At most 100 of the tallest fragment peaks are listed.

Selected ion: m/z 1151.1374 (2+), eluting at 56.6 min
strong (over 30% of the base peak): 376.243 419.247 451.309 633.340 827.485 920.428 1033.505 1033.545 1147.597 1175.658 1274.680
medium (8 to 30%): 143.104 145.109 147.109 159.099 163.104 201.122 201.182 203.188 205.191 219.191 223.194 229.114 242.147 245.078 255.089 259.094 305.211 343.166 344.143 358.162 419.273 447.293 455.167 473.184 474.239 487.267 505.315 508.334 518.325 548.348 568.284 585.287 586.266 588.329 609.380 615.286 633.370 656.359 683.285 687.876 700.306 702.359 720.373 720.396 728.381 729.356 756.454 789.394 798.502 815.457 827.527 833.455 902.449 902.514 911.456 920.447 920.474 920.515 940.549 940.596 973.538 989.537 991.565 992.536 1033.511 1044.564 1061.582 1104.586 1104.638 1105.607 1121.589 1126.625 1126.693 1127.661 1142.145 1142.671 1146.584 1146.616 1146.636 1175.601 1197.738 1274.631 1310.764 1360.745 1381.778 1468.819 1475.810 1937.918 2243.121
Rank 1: (itraq8)-AAADSLSALAWIAFTGK(itraq8)
Match probability: 0.99
Lower-ranked matches: none in contention
Molecular formula: C92[13C]14H169N25[15N]2O29; Monoisotopic mass: 2300.2990 Da; Share of listed intensity explained: 30%; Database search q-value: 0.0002; Observed mass: 2300.260 Da; Stretches of unproven order: none
Fragment matches:
451.309: y1
508.334: y2
609.380: y3
756.454: y4
827.485: y5
940.549: y6
1126.625: y7
1310.764: y9
1381.778: y10
1468.819: y11
376.243: b1
447.293: b2
518.325: b3
633.340: b4
720.373: b5
833.455: b6
920.515: b7
1104.638: b9
1175.658: b10
702.359: b5-H2O
815.457: b6-H2O
973.538: b8-H2O
1142.145: p-H2O(2+)
305.211: whole tag

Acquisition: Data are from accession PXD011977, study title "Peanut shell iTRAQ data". The biological source of the sample is Arachis hypogaea. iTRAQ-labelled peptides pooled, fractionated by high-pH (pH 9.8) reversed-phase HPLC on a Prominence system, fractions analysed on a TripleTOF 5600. Experimental condition: run type: fraction series; material: shell; extract: high-pH reversed-phase peptide fraction; itraq channels: mixed treatment conditions. Protease used: trypsin. Mass spectrometer used: TripleTOF 5600.